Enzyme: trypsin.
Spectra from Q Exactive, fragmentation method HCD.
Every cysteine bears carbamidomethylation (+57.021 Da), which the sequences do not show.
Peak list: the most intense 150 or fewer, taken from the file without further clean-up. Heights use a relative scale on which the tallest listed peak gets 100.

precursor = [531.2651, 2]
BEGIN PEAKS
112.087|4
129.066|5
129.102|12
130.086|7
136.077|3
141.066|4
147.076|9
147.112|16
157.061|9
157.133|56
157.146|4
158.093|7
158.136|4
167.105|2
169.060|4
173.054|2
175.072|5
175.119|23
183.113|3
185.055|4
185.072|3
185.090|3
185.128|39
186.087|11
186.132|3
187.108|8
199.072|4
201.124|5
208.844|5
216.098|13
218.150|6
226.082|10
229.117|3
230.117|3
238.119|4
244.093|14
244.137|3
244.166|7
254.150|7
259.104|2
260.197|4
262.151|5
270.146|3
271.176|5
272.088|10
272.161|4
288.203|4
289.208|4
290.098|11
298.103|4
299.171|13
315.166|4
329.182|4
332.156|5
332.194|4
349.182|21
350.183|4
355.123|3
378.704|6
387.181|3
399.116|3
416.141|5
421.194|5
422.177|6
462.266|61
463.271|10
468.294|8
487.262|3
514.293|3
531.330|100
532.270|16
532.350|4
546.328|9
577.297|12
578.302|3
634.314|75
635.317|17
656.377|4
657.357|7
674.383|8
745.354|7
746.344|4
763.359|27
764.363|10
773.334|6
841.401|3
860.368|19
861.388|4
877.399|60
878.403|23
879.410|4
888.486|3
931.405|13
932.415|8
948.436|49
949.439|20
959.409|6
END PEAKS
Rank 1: IANEGDISSR, probability 99%
Chemical formula: C42H72N14O18 | Monoisotopic mass: 1060.5149 Da | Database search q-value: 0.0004 | Precursor neutral mass: 1060.516 Da | Peptide ends: one end was not made by the enzyme | Residues whose order the peaks leave open: none
Explained peaks: y1 (175.119), y2 (262.151), y3 (349.182), y4 (462.266), y5 (577.297), y6 (634.314), y7 (763.359), y8 (877.399), y9 (948.436), b2 (185.128), b3 (299.171), y1-NH3 (158.093), y2-H2O (244.137), y3-NH3 (332.156), y8-NH3 (860.368), y9-NH3 (931.405), a2 (157.133), a3 (271.176), internal-SS-CO (147.076), internal-SS-H2O (157.061), internal-GD (173.054), internal-SS (175.072), internal-IS-H2O (183.113), internal-AN (186.087), internal-IS (201.124), internal-NE-CO (216.098), internal-NE-H2O (226.082), internal-DI (229.117), internal-NE (244.093), internal-NEGD (416.141), immonium R-NH3 (112.087), a2 M+1 (158.136), b2 M+1 (186.132), y3 M+1 (350.183), y4 M+1 (463.271), y5 M+1 (578.302), y6 M+1 (635.317), y7 M+1 (764.363), y8 M+1 (878.403), y8 M+2 (879.410), y9-NH3 M+1 (932.415), y9 M+1 (949.439)